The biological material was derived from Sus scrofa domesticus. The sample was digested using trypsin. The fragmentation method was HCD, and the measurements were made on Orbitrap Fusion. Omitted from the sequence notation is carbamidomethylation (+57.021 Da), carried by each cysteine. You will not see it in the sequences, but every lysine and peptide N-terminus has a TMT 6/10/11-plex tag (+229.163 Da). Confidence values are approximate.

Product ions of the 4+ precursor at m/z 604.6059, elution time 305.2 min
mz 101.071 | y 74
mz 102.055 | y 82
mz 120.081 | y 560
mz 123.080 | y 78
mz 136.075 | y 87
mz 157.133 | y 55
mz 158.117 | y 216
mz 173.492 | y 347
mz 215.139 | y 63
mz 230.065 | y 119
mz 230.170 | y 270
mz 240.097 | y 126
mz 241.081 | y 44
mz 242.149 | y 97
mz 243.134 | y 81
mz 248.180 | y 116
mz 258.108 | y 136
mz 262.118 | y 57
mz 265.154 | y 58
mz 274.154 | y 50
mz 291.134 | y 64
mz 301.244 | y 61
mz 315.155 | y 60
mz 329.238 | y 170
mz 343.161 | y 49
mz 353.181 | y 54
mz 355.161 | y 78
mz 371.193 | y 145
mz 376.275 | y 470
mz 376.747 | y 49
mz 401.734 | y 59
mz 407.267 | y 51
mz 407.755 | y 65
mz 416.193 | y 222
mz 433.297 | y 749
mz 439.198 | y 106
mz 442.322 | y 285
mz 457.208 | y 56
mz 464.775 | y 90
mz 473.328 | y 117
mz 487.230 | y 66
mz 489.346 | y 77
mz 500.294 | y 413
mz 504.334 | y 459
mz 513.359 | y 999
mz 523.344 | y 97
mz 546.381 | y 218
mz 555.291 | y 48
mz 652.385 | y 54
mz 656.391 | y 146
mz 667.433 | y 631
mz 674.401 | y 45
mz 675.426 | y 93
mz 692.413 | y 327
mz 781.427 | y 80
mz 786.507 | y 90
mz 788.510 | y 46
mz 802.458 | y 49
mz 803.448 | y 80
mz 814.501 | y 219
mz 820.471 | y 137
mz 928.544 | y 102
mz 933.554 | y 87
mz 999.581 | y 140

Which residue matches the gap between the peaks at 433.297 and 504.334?
Delta = 71.037; match: alanine (A) (residue mass 71.037).

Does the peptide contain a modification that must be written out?
No, none to report.

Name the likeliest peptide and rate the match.
VIAPGFNALEQILQSTAGK
Certainty: 0.99

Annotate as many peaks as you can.
376.275: y1, 433.297: y2, 504.334: y3, 692.413: y5, 820.471: y6, 933.554: y7, 329.238: b1, 442.322: b2, 513.359: b3, 667.433: b5, 814.501: b6, 928.544: b7, 999.581: b8, 674.401: y5-H2O, 802.458: y6-H2O, 803.448: y6-NH3, 401.734: y6-H2O(2+), 301.244: a1, 786.507: a6, 215.139: LE-CO internal, 240.097: EQ-H2O internal, 242.149: QI internal, 243.134: LE internal, 258.108: EQ internal, 262.118: FN internal, 353.181: LEQ-H2O internal, 371.193: LEQ internal, 416.193: PGFN internal, 487.230: PGFNA internal, 101.071: immonium Q, 102.055: immonium E, 120.081: immonium F, 230.170: cleaved tag

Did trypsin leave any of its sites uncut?
Zero.